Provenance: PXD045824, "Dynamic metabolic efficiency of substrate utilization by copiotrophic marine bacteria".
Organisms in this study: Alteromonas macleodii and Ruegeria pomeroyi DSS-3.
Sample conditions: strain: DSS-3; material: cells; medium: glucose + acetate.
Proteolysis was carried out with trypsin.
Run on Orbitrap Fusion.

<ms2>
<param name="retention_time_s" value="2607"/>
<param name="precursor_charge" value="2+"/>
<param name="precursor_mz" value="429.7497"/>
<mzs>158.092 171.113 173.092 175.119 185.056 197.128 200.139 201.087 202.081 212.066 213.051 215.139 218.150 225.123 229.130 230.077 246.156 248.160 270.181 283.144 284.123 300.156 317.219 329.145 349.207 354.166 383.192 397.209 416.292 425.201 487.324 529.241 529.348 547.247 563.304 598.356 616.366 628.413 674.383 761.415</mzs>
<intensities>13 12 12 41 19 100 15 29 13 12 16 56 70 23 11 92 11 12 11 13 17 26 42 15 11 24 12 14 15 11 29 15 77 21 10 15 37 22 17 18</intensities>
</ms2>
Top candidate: EIEAVVAK
Certainty: secure, 99%
Mods: none
Theoretical neutral mass: 857.4858 Da
Precursor error: -1.1 ppm
Bond coverage: 4 of 7
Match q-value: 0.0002
Measured neutral mass: 857.485 Da
Stretches of unproven order: E1-I2, A4-V5, A7-K8
Peak identities: {"218.150": "y2 +AK", "317.219": "y3 +V", "487.324": "y5 +AV", "616.366": "y6 +E", "200.139": "y2-H2O", "598.356": "y6-H2O", "225.123": "b2-H2O", "354.166": "b3-H2O", "425.201": "b4-H2O", "215.139": "a2", "270.181": "internal AVV", "300.156": "internal EAV"}